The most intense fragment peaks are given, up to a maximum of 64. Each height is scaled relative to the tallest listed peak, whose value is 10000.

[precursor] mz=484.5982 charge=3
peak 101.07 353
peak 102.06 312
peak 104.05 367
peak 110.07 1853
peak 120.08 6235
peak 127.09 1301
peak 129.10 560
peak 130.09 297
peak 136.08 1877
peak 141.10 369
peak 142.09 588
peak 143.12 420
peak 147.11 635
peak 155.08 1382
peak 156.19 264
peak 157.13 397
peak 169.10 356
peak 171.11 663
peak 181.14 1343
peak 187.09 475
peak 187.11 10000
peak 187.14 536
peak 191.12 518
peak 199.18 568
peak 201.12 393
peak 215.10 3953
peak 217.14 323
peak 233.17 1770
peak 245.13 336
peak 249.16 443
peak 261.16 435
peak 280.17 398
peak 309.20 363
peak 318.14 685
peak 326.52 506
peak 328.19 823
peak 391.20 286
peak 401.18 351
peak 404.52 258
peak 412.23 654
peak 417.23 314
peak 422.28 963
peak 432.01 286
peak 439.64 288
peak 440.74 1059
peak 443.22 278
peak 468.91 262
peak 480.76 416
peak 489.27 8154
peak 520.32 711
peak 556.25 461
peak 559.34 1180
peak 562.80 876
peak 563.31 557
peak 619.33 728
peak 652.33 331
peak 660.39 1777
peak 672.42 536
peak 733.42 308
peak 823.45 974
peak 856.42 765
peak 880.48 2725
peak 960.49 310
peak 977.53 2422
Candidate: DVLFPGYTHLQR[Label:13C(6)], 99%
Formula: C61[13C]6H100N18O18; Explained intensity: 79%; Bond coverage: 10 of 11; From protein: Argininosuccinate lyase (ASL, P04424); Protein positions: 152-163; Organism: Homo sapiens
Peak identities: 187.11 a_2; 489.27 y_8^2+; 120.08 imm. F; 215.10 b_2; 880.48 y_7; 977.53 y_8; 136.08 imm. Y; 110.07 imm. H; 660.39 y_5; 233.17 int(LF-28); 155.08 int(PG); 181.14 y_1; 127.09 int(PG-28); 559.34 y_4; 440.74 y_7^2+; 823.45 y_6; 422.28 y_3; 562.80 y_9^2+; 328.19 b_3; 318.14 int(PGY); 412.23 y_6^2+; 556.25 int(PGYTH); 261.16 int(LF); 480.76 y_8-17^2+; 280.17 y_4^2+; 309.20 y_2; 101.07 imm. Q; 245.13 int(FP); 217.14 int(FP-28); 960.49 y_8-17

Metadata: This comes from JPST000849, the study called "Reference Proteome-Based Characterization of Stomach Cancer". Organism: Homo sapiens. Conditions of this sample: strain: SNU-16; material: cells; health: stomach cancer; fraction: fraction 6. The digestion used trypsin. Data were collected with HCD fragmentation on Q Exactive.